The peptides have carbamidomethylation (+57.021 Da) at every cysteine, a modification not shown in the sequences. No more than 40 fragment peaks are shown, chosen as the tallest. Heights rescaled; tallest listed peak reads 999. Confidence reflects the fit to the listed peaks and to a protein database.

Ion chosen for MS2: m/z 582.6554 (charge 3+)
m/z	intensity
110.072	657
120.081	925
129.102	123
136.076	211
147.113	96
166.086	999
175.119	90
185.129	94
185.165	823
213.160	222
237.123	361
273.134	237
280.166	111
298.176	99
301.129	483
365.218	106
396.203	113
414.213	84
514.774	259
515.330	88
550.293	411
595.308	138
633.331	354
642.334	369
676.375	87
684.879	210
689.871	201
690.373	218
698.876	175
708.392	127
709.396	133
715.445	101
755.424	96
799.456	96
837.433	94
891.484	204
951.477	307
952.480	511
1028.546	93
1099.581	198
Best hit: HYIGGLLHHAPSLLAF (almost certain)
Modified residues: none
Molecular formula: C84H124N22O19
Monoisotopic mass: 1744.9413 Da
Precursor mass error: +1.8 ppm
Explained intensity: 67%
Bonds covered: 9 of 15
From protein: Glutamine synthetase (glnA1, P9WN39)
Position in protein: 304-319
Specificity: one end was not made by the enzyme
Residues the ladder does not order: H1-Y2, G4-H8, P11-S12
Matched peaks: 166.086 y1, 237.123 y2, 301.129 b2, 414.213 b3, 891.484 b8, 1028.546 b9, 514.774 b9++, 1099.581 b10, 550.293 b10++, 642.334 b12++, 698.876 b13++, 755.424 b14++, 396.203 b3-H2O, 633.331 b12-H2O++, 689.871 b13-H2O++, 273.134 a2, 185.129 internal LA, 280.166 internal PSL-H2O, 298.176 internal PSL, 110.072 imm. H, 120.081 imm. F, 136.076 imm. Y, 690.373 b13-H2O++ 13C

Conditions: The study's record names Homo sapiens and Mycobacterium tuberculosis H37Rv. Recorded for this sample: material: exhaled breath condensate; extract: total protein, trypsin digest. Cleavage enzyme: trypsin. Spectra were acquired on Q Exactive HF-X.